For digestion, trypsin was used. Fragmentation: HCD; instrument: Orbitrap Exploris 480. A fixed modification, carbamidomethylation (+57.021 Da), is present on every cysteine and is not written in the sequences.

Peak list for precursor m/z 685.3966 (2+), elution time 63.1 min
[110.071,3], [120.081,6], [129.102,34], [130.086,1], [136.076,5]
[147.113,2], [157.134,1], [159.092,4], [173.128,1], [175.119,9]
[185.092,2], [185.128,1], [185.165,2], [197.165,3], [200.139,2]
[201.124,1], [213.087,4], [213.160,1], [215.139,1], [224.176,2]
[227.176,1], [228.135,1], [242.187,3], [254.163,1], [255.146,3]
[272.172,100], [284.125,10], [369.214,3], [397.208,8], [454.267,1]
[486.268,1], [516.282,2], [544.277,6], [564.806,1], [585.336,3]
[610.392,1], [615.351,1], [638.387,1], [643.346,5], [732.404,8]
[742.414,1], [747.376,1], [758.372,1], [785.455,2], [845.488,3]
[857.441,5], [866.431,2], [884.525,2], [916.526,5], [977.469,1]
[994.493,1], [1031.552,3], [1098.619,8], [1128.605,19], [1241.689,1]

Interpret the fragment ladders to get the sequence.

The precursor ion at m/z 685.3966 carries charge 2+, so its neutral mass is 1368.779 Da.

In the y series, reading runs from the C-terminus and begins at water plus a proton (19.018):
y1 175.119: +156.101 = R
y2 272.172: +97.053 = P
y4 486.268: +214.096 = possibly D + V
y5 585.336: +99.068 = V
y6 732.404: +147.068 = F
y7 845.488: +113.084 = L/I
y8 916.526: +71.038 = A
y9 1031.552: +115.026 = D
y10 1128.605: +97.053 = P
y11 1241.689: +113.084 = L/I
From the last y ion to the intact peptide (MH+): 128.10 = K

b series from the N-terminal end, starting value H+ (1.007):
b2 242.187: +241.180 = possibly K + L/I
b4 454.267: +212.080 = possibly D + P
b6 638.387: +184.120 = possibly A + L/I
b7 785.455: +147.068 = F
b8 884.525: +99.070 = V
b10 1098.619: +214.094 = possibly D + V
Delta (MH+ - H2O - last b): 253.16 = possibly P + R

Partial sequence: KLPDALFV{214.094}PR. Leu and Ile weigh the same, so both are written L.

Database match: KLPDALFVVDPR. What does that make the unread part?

214.094 = VD (calculated 214.095)
Peptide mass: 1368.777 Da (calculated).

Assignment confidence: very strong
Peak identities: 120.08 immonium F; 157.13 int(AL-28); 175.12 y1; 185.09 int(PD-28); 185.13 int(AL); 213.09 int(PD); 224.18 b2-18; 242.19 b2; 254.16 y2-18; 255.15 y2-17; 272.17 y2; 284.13 int(PDA); 397.21 int(LPDA); 454.27 b4; 486.27 y4; 516.28 y9(2+); 544.28 int(PDALF); 564.81 y10(2+); 585.34 y5; 610.39 a6; 638.39 b6; 643.35 int(PDALFV); 732.40 y6; 785.46 b7; 845.49 y7; 884.53 b8; 916.53 y8; 1031.55 y9; 1098.62 b10; 1128.61 y10; 1241.69 y11